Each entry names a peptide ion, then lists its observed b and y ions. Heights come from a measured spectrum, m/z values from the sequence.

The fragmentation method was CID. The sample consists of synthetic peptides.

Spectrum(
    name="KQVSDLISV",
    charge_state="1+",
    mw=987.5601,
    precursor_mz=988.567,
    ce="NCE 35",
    mz=[356.229, 443.261, 558.288, 671.372, 732.414, 784.456, 860.472, 871.488],
    int=[4, 3, 15, 21, 1, 100, 2, 29],
    ion=["b3", "b4", "b5", "b6", "y7", "b7", "y8", "b8"]
)

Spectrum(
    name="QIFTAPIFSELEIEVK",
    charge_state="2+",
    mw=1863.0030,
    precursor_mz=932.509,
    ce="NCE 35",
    mz=[375.224, 389.218, 473.758, 488.308, 490.266, 561.303, 617.350, 652.361, 687.879, 730.435, 771.440, 811.937, 859.477, 946.509, 1093.578, 1206.662, 1303.714, 1374.751, 1376.710, 1475.799, 1622.868],
    int=[2, 2, 3, 2, 2, 9, 2, 6, 1, 2, 1, 3, 3, 7, 9, 1, 100, 10, 2, 8, 10],
    ion=["y3", "b3", "y8(2+)", "y4", "b4", "b5", "y5", "y11(2+)", "y12(2+)", "y6", "b7", "y14(2+)", "y7", "y8", "y9", "y10", "y11", "y12", "b12", "y13", "y14"]
)

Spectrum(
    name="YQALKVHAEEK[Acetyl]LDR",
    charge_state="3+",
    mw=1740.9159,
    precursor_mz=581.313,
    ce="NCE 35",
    mz=[175.119, 290.146, 292.129, 363.166, 403.230, 420.740, 451.733, 456.259, 476.250, 520.780, 569.796, 573.336, 633.844, 670.354, 690.386, 702.378, 703.414, 725.904, 726.896, 784.409, 789.934, 831.421, 840.473, 902.458, 1039.517, 1138.585],
    int=[2, 1, 14, 4, 2, 1, 2, 1, 1, 6, 27, 6, 7, 1, 15, 4, 2, 100, 9, 7, 5, 5, 2, 6, 3, 1],
    ion=["y1", "y2", "b2", "b3", "y3", "b7(2+)", "y7(2+)", "b8(2+)", "b4", "b9(2+)", "y9(2+)", "y4", "y10(2+)", "b11(2+)", "y11(2+)", "y5", "b6", "y12(2+)", "b12(2+)", "b13(2+)", "y13(2+)", "y6", "b7", "y7", "y8", "y9"]
)

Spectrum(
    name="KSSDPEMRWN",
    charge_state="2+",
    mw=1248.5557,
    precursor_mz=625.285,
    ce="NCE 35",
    mz=[303.166, 416.692, 418.193, 466.219, 475.241, 515.246, 559.258, 561.238, 606.282, 644.289, 735.324, 775.329, 832.377, 931.430, 947.404, 1034.436, 1117.510, 1121.468],
    int=[1, 2, 48, 2, 3, 1, 14, 1, 13, 5, 1, 2, 100, 3, 3, 8, 1, 19],
    ion=["b3", "y6(2+)", "b4", "b8(2+)", "y3", "b5", "b9(2+)", "y9(2+)", "y4", "b6", "y5", "b7", "y6", "b8", "y7", "y8", "b9", "y9"]
)